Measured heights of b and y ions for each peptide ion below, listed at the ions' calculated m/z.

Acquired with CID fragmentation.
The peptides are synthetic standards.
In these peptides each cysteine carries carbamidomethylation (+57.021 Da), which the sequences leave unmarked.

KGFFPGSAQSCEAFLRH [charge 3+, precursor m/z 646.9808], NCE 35
186.124 ; intensité 0.01 "b2"
213.135 ; intensité 0.01 "y3++"
286.669 ; intensité 0.02 "y4++"
289.160 ; intensité 0.01 "b5++"
312.178 ; intensité 0.09 "y2"
322.187 ; intensité 0.04 "y5++"
333.192 ; intensité 0.05 "b3"
361.187 ; intensité 0.02 "b7++"
386.709 ; intensité 0.01 "y6++"
396.706 ; intensité 0.02 "b8++"
425.262 ; intensité 0.15 "y3"
460.735 ; intensité 0.02 "b9++"
466.724 ; intensité 0.08 "y7++"
480.261 ; intensité 0.29 "b4"
504.251 ; intensité 0.06 "b10++"
510.240 ; intensité 0.13 "y8++"
572.330 ; intensité 0.28 "y4"
574.269 ; intensité 0.04 "y9++"
577.313 ; intensité 0.02 "b5"
584.266 ; intensité 0.02 "b11++"
609.788 ; intensité 0.05 "y10++"
634.335 ; intensité 0.06 "b6"
643.367 ; intensité 0.01 "y5"
653.304 ; intensité 0.02 "y11++"
681.815 ; intensité 0.03 "y12++"
684.306 ; intensité 0.07 "b13++"
721.367 ; intensité 0.17 "b7"
730.341 ; intensité 0.42 "y13++"
757.840 ; intensité 0.02 "b14++"
772.410 ; intensité 0.21 "y6"
792.404 ; intensité 0.13 "b8"
803.875 ; intensité 0.14 "y14++"
814.382 ; intensité 0.01 "b15++"
877.409 ; intensité 0.10 "y15++"
892.433 ; intensité 1.00 "b16++"
905.920 ; intensité 0.54 "y16++"
920.462 ; intensité 0.12 "b9"
932.441 ; intensité 0.12 "y7"
1007.495 ; intensité 0.07 "b10"
1019.473 ; intensité 0.15 "y8"
1147.531 ; intensité 0.02 "y9"
1167.525 ; intensité 0.02 "b11"
1218.568 ; intensité 0.01 "y10"
1296.568 ; intensité 0.02 "b12"
1305.600 ; intensité 0.02 "y11"
1362.622 ; intensité 0.01 "y12"
1367.605 ; intensité 0.02 "b13"
1459.675 ; intensité 0.01 "y13"
1514.673 ; intensité 0.01 "b14"
1627.757 ; intensité 0.01 "b15"

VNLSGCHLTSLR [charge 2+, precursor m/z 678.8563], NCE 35
214.119 ; intensité 0.14 "b2"
288.203 ; intensité 0.11 "y2"
327.203 ; intensité 0.12 "b3"
375.235 ; intensité 0.18 "y3"
384.677 ; intensité 0.01 "b7++"
414.235 ; intensité 0.04 "b4"
441.219 ; intensité 0.01 "b8++"
443.732 ; intensité 0.04 "y7++"
471.256 ; intensité 0.03 "b5"
472.243 ; intensité 0.10 "y8++"
476.283 ; intensité 0.47 "y4"
515.759 ; intensité 0.47 "y9++"
535.258 ; intensité 0.01 "b10++"
572.301 ; intensité 1.00 "y10++"
589.367 ; intensité 0.31 "y5"
629.322 ; intensité 0.51 "y11++"
631.287 ; intensité 0.05 "b6"
726.426 ; intensité 0.35 "y6"
768.346 ; intensité 0.12 "b7"
881.430 ; intensité 0.25 "b8"
886.456 ; intensité 0.19 "y7"
943.478 ; intensité 0.57 "y8"
982.477 ; intensité 0.16 "b9"
1030.510 ; intensité 0.81 "y9"
1069.510 ; intensité 0.04 "b10"
1143.594 ; intensité 0.20 "y10"
1182.594 ; intensité 0.09 "b11"
1257.637 ; intensité 0.01 "y11"

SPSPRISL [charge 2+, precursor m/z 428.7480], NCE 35
132.102 ; intensité 0.05 "y1"
185.092 ; intensité 0.66 "b2"
219.134 ; intensité 0.11 "y2"
244.663 ; intensité 0.01 "y4++"
272.124 ; intensité 0.17 "b3"
293.190 ; intensité 0.08 "y5++"
332.218 ; intensité 0.02 "y3"
336.706 ; intensité 0.72 "y6++"
363.201 ; intensité 0.16 "b7++"
369.177 ; intensité 0.01 "b4"
385.232 ; intensité 1.00 "y7++"
488.319 ; intensité 0.06 "y4"
525.278 ; intensité 0.03 "b5"
585.372 ; intensité 0.96 "y5"
638.362 ; intensité 0.10 "b6"
672.404 ; intensité 0.93 "y6"
725.394 ; intensité 0.11 "b7"
769.457 ; intensité 0.04 "y7"

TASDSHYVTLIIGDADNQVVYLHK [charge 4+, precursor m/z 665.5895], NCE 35
187.445 ; intensité 0.01 "y4+++"
199.132 ; intensité 0.01 "y3++"
253.490 ; intensité 0.02 "y6+++"
260.124 ; intensité 0.02 "b3"
284.172 ; intensité 0.05 "y2"
296.176 ; intensité 0.02 "y7+++"
300.125 ; intensité 0.01 "b6++"
330.197 ; intensité 0.01 "y5++"
334.191 ; intensité 0.01 "y8+++"
372.533 ; intensité 0.02 "y9+++"
375.151 ; intensité 0.03 "b4"
381.656 ; intensité 0.01 "b7++"
396.212 ; intensité 0.01 "y10+++"
397.256 ; intensité 0.03 "y3"
431.190 ; intensité 0.04 "b8++"
434.554 ; intensité 0.01 "y11+++"
443.761 ; intensité 0.01 "y7++"
453.561 ; intensité 0.02 "y12+++"
462.183 ; intensité 0.01 "b5"
481.714 ; intensité 0.04 "b9++"
491.256 ; intensité 0.15 "y13+++"
500.782 ; intensité 0.05 "y8++"
538.256 ; intensité 0.17 "b10++"
558.296 ; intensité 0.05 "y9++"
560.319 ; intensité 0.11 "y4"
566.646 ; intensité 0.07 "y15+++"
593.814 ; intensité 0.11 "y10++"
594.798 ; intensité 0.73 "b11++"
600.328 ; intensité 0.03 "y16+++"
633.351 ; intensité 0.13 "y17+++"
651.340 ; intensité 1.00 "b12++"
679.839 ; intensité 0.81 "y12++"
679.851 ; intensité 0.81 "b13++"
687.705 ; intensité 0.01 "y18+++"
733.392 ; intensité 0.03 "y19+++"
736.381 ; intensité 0.91 "y13++"
737.365 ; intensité 0.12 "b14++"
758.456 ; intensité 0.06 "y6"
762.305 ; intensité 0.03 "b7"
762.402 ; intensité 0.03 "y20+++"
772.883 ; intensité 0.01 "b15++"
792.923 ; intensité 0.22 "y14++"
800.745 ; intensité 0.03 "y21+++"
830.397 ; intensité 0.57 "b16++"
838.415 ; intensité 0.02 "b23+++"
849.465 ; intensité 0.13 "y15++"
853.434 ; intensité 0.06 "y23+++"
861.374 ; intensité 0.06 "b8"
886.515 ; intensité 0.06 "y7"
887.418 ; intensité 0.05 "b17++"
899.989 ; intensité 0.06 "y16++"
949.523 ; intensité 0.04 "y17++"
951.447 ; intensité 0.01 "b18++"
962.421 ; intensité 0.04 "b9"
1000.557 ; intensité 0.02 "y8"
1000.982 ; intensité 0.02 "b19++"
1050.516 ; intensité 0.01 "b20++"
1075.505 ; intensité 0.14 "b10"
1115.584 ; intensité 0.02 "y9"
1143.100 ; intensité 0.01 "y20++"
1186.621 ; intensité 0.01 "y10"
1188.589 ; intensité 0.10 "b11"
1200.613 ; intensité 0.01 "y21++"

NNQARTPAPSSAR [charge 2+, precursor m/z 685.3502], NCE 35
229.093 ; intensité 0.15 "b2"
333.188 ; intensité 0.07 "y3"
357.152 ; intensité 0.13 "b3"
420.220 ; intensité 0.06 "y4"
427.217 ; intensité 0.11 "b8++"
428.189 ; intensité 0.11 "b4"
475.744 ; intensité 0.04 "b9++"
507.278 ; intensité 0.04 "y10++"
517.273 ; intensité 0.64 "y5"
519.260 ; intensité 0.12 "b10++"
584.290 ; intensité 1.00 "b5"
588.310 ; intensité 0.14 "y6"
598.294 ; intensité 0.04 "b12++"
628.329 ; intensité 0.04 "y12++"
786.410 ; intensité 0.80 "y8"
853.427 ; intensité 0.74 "b8"
1013.549 ; intensité 0.03 "y10"
1037.512 ; intensité 0.13 "b10"
1124.544 ; intensité 0.22 "b11"
1195.581 ; intensité 0.29 "b12"

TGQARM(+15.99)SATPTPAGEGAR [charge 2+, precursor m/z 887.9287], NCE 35
287.135 ; intensité 0.03 "b3"
303.178 ; intensité 0.91 "y3"
358.172 ; intensité 0.09 "b4"
428.220 ; intensité 0.01 "y9++"
432.220 ; intensité 0.01 "y4"
489.242 ; intensité 0.08 "y5"
509.243 ; intensité 0.02 "b10++"
514.262 ; intensité 0.51 "y11++"
514.273 ; intensité 0.51 "b5"
560.279 ; intensité 0.04 "y6"
608.293 ; intensité 0.03 "b12++"
631.296 ; intensité 0.02 "y13++"
657.331 ; intensité 1.00 "y7"
661.309 ; intensité 0.04 "b6"
709.346 ; intensité 0.02 "y14++"
744.865 ; intensité 0.12 "y15++"
748.341 ; intensité 0.11 "b7"
758.379 ; intensité 0.12 "y8"
808.894 ; intensité 0.12 "y16++"
819.378 ; intensité 0.34 "b8"
837.405 ; intensité 0.21 "y17++"
855.432 ; intensité 0.98 "y9"
920.425 ; intensité 0.44 "b9"
956.480 ; intensité 0.62 "y10"
1027.517 ; intensité 0.35 "y11"
1114.549 ; intensité 0.47 "y12"
1118.526 ; intensité 0.34 "b11"
1215.579 ; intensité 0.12 "b12"
1261.584 ; intensité 0.31 "y13"
1286.616 ; intensité 0.11 "b13"
1343.637 ; intensité 0.08 "b14"
1417.685 ; intensité 0.03 "y14"
1472.680 ; intensité 0.82 "b15"
1488.722 ; intensité 0.01 "y15"
1529.701 ; intensité 0.05 "b16"
1600.738 ; intensité 0.24 "b17"

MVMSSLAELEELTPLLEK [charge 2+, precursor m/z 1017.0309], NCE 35
389.239 ; intensité 0.09 "y3"
449.189 ; intensité 0.02 "b4"
502.324 ; intensité 0.03 "y4"
599.376 ; intensité 1.00 "y5"
657.364 ; intensité 0.03 "y11++"
700.424 ; intensité 0.79 "y6"
720.342 ; intensité 0.04 "b7"
749.424 ; intensité 0.03 "y13++"
792.940 ; intensité 0.02 "y14++"
813.508 ; intensité 0.19 "y7"
836.456 ; intensité 0.03 "y15++"
849.384 ; intensité 0.12 "b8"
942.551 ; intensité 0.36 "y8"
951.511 ; intensité 0.06 "y17++"
962.469 ; intensité 0.12 "b9"
1071.593 ; intensité 0.27 "y9"
1091.511 ; intensité 0.24 "b10"
1184.677 ; intensité 0.20 "y10"
1220.554 ; intensité 0.11 "b11"
1313.720 ; intensité 0.19 "y11"
1333.638 ; intensité 0.39 "b12"
1384.757 ; intensité 0.10 "y12"
1434.685 ; intensité 0.61 "b13"
1497.841 ; intensité 0.04 "y13"
1531.738 ; intensité 0.01 "b14"
1584.873 ; intensité 0.06 "y14"
1644.822 ; intensité 0.08 "b15"
1757.906 ; intensité 0.03 "b16"
1802.946 ; intensité 0.01 "y16"
1886.949 ; intensité 0.02 "b17"

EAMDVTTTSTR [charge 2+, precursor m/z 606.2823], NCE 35
175.119 ; intensité 0.01 "y1"
201.087 ; intensité 0.03 "b2"
276.167 ; intensité 0.04 "y2"
283.151 ; intensité 0.01 "y5++"
332.127 ; intensité 0.03 "b3"
333.674 ; intensité 0.01 "y6++"
363.199 ; intensité 0.20 "y3"
383.209 ; intensité 0.04 "y7++"
447.154 ; intensité 0.05 "b4"
464.246 ; intensité 0.19 "y4"
506.242 ; intensité 0.11 "y9++"
546.223 ; intensité 0.17 "b5"
565.294 ; intensité 0.33 "y5"
647.271 ; intensité 0.03 "b6"
666.342 ; intensité 1.00 "y6"
748.318 ; intensité 0.03 "b7"
765.410 ; intensité 0.16 "y7"
849.366 ; intensité 0.04 "b8"
880.437 ; intensité 0.17 "y8"
936.398 ; intensité 0.02 "b9"
1011.478 ; intensité 0.07 "y9"
1037.446 ; intensité 0.01 "b10"
1082.515 ; intensité 0.01 "y10"